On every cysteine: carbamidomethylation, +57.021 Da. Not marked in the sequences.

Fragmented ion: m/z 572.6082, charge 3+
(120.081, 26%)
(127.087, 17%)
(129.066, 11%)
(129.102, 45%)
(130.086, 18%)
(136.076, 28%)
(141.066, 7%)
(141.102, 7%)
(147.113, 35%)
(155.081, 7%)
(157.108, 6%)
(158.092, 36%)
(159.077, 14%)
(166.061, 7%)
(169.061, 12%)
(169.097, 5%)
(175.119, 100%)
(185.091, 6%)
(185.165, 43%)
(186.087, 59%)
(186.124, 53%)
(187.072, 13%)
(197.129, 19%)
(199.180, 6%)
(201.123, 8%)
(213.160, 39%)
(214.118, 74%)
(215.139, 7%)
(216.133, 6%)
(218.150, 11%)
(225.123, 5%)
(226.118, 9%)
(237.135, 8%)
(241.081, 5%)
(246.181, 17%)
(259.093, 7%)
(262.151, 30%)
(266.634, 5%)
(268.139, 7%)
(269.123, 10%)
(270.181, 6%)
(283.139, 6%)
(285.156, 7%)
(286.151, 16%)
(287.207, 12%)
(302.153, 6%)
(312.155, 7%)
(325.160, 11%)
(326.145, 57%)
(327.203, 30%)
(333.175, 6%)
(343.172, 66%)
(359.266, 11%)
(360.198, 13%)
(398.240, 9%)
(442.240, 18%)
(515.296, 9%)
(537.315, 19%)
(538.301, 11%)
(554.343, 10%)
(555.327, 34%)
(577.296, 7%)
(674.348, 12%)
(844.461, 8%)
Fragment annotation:
175.119 y1 +R
262.151 y2 +S
577.296 y5 +SLD
674.348 y6 +P
237.135 b2 +VH
266.634 b5²⁺ +GTH
302.153 b6²⁺ +A
157.108 y1-H2O
158.092 y1-NH3
120.081 imm. F
136.076 imm. Y
Candidate peptides:
  VHGTHAFEYPSLDSR (0.98)
Modified residues: none; Molecular formula: C76H110N22O24; Calculated monoisotopic mass: 1714.8063 Da; Matched intensity: 22%; Cleavages seen: 7 of 14; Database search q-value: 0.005; Precursor neutral mass: 1714.803 Da; Residues the ladder does not order: V1-H2, G3-H5, F7-Y9, S11-D13

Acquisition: The proteins were cleaved with trypsin. The fragments were produced by HCD.